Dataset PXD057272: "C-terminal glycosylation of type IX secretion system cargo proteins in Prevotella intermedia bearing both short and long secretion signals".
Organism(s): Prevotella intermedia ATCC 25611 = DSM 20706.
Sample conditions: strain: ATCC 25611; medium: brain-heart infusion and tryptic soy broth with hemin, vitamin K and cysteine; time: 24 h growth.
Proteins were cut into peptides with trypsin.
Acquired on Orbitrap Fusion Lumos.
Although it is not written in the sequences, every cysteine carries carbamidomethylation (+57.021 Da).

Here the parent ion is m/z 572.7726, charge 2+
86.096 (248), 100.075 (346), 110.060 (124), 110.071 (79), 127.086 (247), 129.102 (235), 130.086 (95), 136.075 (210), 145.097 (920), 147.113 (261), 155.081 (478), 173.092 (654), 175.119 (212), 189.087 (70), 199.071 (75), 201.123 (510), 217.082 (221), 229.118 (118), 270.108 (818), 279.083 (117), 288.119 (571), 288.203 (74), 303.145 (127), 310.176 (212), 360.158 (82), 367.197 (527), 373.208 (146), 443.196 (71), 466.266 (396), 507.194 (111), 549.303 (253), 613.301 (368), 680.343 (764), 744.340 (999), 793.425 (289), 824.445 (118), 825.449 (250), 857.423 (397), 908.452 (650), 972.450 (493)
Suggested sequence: ATDIMM(+15.99)VGYK
Estimated probability: 98%
Chemical formula: C49H81N11O16S2
Backbone bonds with an ion: 8 of 9
Neutral mass: 1143.531 Da
Residues whose order the peaks leave open: A1-T2
Peak identities: 86.096 = imm L/I | 129.102 = y1-H2O | 130.086 = y1-NH3 | 136.075 = imm Y | 145.097 = a2 | 147.113 = y1 | 155.081 = b2-H2O | 173.092 = b2 | 189.087 = internal-TD-CO | 199.071 = internal-TD-H2O | 201.123 = internal-DI-CO | 217.082 = internal-TD | 229.118 = internal-DI | 270.108 = b3-H2O | 279.083 = internal-MM(+15.99) | 288.119 = b3 | 310.176 = y2 | 360.158 = internal-DIM | 367.197 = y3 | 466.266 = y4 | 507.194 = internal-DIMM(+15.99) | 549.303 = y5-CH4SO | 613.301 = y5 | 680.343 = y6-CH4SO | 744.340 = y6 | 793.425 = y7-CH4SO | 857.423 = y7 | 908.452 = y8-CH4SO | 972.450 = y8